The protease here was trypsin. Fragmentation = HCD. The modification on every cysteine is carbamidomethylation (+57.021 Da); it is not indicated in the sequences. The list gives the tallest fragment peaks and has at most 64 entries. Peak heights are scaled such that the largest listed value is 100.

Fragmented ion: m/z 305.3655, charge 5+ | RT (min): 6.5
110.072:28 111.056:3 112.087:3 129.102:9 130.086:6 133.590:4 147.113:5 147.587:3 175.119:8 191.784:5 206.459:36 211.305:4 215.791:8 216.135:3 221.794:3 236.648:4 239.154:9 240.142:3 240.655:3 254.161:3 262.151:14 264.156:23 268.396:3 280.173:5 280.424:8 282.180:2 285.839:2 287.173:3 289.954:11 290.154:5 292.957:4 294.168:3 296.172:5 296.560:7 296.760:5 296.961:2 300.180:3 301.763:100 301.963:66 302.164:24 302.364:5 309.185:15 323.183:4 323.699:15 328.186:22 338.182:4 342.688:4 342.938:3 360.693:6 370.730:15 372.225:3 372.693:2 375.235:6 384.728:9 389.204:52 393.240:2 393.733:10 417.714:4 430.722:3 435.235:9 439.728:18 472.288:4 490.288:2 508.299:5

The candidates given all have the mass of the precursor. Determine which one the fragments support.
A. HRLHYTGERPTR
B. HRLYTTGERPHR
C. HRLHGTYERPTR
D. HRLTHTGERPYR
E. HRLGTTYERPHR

Best fit: D
Count of matched b and y ions: 3 for A, 3 for B, 3 for C, 12 for D and 3 for E.

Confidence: 99%
Identified fragments:
ion	m/z
Imm-H	110.07
Imm-R-NH3	112.09
b2^2+	147.59
y1	175.12
b5^3+	215.79
internal RP	254.16
b2	294.17
y4^2+	296.17
parent-H2O^5+	301.76
parent-NH3^5+	301.96
parent-NH3^5+ iso1	302.16
parent-NH3^5+ iso2	302.36
b5^2+	323.18
y2	338.18
y5^2+	360.69
y6^2+	389.20
y7-H2O^2+	430.72
y3	435.24
y7^2+	439.73
b4-H2O	490.29
b4	508.30